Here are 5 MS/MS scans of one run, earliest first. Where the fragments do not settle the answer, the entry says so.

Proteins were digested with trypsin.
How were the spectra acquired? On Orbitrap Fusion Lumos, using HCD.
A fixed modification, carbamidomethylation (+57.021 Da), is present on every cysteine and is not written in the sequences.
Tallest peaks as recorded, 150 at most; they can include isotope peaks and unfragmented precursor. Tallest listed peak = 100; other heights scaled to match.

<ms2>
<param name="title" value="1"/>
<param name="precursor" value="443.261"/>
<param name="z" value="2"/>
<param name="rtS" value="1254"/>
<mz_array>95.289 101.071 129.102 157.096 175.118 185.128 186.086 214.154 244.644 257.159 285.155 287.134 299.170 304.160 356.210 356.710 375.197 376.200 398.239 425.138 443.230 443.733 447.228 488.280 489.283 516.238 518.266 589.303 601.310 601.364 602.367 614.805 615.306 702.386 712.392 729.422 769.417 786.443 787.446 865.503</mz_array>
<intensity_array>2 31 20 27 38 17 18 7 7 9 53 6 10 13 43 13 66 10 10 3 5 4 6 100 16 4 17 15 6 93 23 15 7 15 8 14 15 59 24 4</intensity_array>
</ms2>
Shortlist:
- GVLQELAR, probability 0.50
- other, probability 0.50
Assignments:
y(1) 175.118
y(4) 488.280
y(4)^2+ 244.644
y(6) 729.422
b(2) 157.096
b(4) 398.239
y(6)-NH3 712.392
y(6)-H2O^2+ 356.210
a(2) 129.102
imm(Q) 101.071
y(6)-H2O^2+ isotope 356.710
y(4) isotope 489.283
Apparently also in the isolation window: IALAAGQSR (2+), giving b(2) 185.128, y(4) 447.228, y(5) 518.266, y(6) 589.303, y(7) 702.386

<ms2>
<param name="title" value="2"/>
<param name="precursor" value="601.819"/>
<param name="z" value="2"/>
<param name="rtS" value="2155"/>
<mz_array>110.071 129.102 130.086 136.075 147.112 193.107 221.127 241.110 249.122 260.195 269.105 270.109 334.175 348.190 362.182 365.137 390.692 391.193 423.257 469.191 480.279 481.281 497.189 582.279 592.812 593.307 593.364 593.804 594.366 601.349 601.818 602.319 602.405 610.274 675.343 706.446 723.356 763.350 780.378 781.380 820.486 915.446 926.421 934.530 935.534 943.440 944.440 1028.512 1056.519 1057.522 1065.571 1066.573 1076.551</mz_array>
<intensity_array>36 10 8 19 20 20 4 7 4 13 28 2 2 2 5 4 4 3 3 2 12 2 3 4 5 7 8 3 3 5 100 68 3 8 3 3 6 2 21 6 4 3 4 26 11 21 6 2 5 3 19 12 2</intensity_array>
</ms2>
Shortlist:
- HAAAWKDYIK, probability 0.65
- other, probability 0.35
Assignments:
y(1) 147.112
y(2) 260.195
y(3) 423.257
y(9) 1065.571
b(7) 780.378
b(7)^2+ 390.692
b(8) 943.440
b(9) 1056.519
y(1)-H2O 129.102
y(1)-NH3 130.086
b(7)-NH3 763.350
b(8)-NH3 926.421
a(8) 915.446
precursor-H2O^2+ 592.812
precursor-NH3^2+ 593.307
precursor^2+ 601.818
imm(H) 110.071
imm(Y) 136.075
b(7)^2+ isotope 391.193
precursor-NH3^2+ isotope 593.804
precursor^2+ isotope 602.319
b(7) isotope 781.380
b(8) isotope 944.440
b(9) isotope 1057.522
y(9) isotope 1066.573

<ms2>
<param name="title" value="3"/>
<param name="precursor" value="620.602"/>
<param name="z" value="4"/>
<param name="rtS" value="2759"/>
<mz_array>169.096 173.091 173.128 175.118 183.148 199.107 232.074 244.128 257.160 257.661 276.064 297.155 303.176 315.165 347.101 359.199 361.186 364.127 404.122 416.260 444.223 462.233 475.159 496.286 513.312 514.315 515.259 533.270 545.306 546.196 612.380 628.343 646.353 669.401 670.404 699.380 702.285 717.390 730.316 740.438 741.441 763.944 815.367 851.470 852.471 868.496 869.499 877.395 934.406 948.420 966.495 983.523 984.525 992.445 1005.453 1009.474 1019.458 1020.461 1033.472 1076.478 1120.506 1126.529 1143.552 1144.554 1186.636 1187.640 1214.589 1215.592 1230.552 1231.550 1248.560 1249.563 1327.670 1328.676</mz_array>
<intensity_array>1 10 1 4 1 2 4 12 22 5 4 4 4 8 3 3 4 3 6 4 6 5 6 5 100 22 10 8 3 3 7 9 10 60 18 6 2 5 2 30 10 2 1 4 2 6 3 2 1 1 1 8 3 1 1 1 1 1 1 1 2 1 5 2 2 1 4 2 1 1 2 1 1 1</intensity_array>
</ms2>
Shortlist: no confident match
Seems to contain ions of: TAAAFALACDQAGVPLQR (3+), giving b(2) 173.091, y(1) 175.118, b(3) 244.128, y(2) 303.176, b(4) 315.165, y(3) 416.260, b(5) 462.233, y(4) 513.312, b(6) 533.270, y(5) 612.380, b(7) 646.353, y(6) 669.401, b(8) 717.390, y(7) 740.438, y(8) 868.496, y(9) 983.523, b(10) 992.445, b(11) 1120.506, y(10) 1143.552, y(11) 1214.589, b(13) 1248.560, y(12) 1327.670

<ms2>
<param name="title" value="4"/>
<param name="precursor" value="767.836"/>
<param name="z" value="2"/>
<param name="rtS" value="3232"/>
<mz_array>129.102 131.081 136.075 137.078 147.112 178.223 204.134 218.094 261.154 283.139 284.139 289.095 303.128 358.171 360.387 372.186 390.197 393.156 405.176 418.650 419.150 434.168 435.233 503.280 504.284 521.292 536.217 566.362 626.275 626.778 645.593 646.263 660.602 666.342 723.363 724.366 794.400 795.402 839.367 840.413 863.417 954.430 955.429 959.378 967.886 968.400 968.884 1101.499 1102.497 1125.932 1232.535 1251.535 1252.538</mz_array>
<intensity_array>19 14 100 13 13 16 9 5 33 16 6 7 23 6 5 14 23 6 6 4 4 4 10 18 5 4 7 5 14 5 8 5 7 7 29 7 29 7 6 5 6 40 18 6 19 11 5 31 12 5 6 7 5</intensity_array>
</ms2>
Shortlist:
- ELYADTHEDAEGGK, probability 0.65
- other, probability 0.35
Assignments:
y(1) 147.112
y(2) 204.134
y(3) 261.154
y(4) 390.197
y(1)-H2O 129.102
y(4)-H2O 372.186
imm(Y) 136.075
imm(Y) isotope 137.078

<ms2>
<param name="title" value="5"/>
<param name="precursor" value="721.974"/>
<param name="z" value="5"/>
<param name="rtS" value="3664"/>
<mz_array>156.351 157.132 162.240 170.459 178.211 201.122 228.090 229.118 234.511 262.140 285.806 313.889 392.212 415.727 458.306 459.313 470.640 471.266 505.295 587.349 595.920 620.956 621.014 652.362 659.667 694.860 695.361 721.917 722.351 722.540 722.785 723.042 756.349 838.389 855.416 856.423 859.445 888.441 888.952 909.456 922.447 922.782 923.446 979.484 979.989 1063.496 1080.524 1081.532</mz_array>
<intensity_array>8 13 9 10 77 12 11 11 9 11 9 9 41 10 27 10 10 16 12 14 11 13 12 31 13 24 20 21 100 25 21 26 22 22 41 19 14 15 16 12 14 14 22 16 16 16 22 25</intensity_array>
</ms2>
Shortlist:
- AIATEEKLADAHPAEDLLSLEGMDKDLAAELAVR, probability 0.60
- other, probability 0.40
Assignments:
y(4) 458.306
y(5) 587.349
y(13)^2+ 694.860
y(16)^2+ 859.445
b(17)^2+ 888.441
b(19)-H2O^2+ 979.484
a(2) 157.132
y(4) isotope 459.313
y(13)^2+ isotope 695.361
b(19)-H2O^2+ isotope 979.989
Apparently also in the isolation window: LGEDNINVVEGNEQFISASK (3+), giving y(4) 392.212, y(5) 505.295, y(6) 652.362, b(7) 756.349, b(8) 855.416, y(10) 1080.524